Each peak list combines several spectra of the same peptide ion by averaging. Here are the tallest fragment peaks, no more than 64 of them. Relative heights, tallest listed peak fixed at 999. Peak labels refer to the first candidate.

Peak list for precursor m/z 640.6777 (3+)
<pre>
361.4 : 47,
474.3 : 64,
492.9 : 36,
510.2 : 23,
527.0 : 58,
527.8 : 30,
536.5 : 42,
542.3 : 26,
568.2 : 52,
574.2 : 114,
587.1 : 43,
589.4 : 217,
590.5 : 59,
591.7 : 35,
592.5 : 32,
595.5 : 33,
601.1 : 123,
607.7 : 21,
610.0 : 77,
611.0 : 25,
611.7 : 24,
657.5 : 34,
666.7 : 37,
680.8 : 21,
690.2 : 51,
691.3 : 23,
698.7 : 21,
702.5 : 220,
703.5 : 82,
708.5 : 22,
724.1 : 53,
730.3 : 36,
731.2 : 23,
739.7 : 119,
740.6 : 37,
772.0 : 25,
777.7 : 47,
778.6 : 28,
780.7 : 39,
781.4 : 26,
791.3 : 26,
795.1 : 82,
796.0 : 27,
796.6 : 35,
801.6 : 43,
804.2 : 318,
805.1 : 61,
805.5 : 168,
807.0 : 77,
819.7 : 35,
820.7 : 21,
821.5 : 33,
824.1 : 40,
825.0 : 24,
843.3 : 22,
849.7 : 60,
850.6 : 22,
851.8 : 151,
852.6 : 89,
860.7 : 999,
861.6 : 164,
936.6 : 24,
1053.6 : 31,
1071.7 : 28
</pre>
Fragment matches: 361.4 = y3+ +SVR; 474.3 = y4+ +L; 589.4 = y5+ +D; 702.5 = y6+ +L; 849.7 = y7+ +F; 936.6 = y8+ +S; 739.7 = y13++; 804.2 = y14++ +E; 860.7 = y15++ +I; 574.2 = y15+++; 542.3 = b5+; 1071.7 = b10+; 795.1 = y14-H2O++; 851.8 = y15-H2O++; 601.1 = b11-H2O++; 590.5 = y5+ isotope; 703.5 = y6+ isotope; 850.6 = y7+ isotope
Top candidate: SIIEVRDGNSFLDLSVR, confident, 99%
Modifications: none
Calculated monoisotopic mass: 1919.0112 Da
Backbone bonds with an ion: 10 of 16

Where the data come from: The sample derives from Schizosaccharomyces pombe. Precursor fragmentation: CID. Fragments were measured at unit resolution, so match them within 0.5 m/z.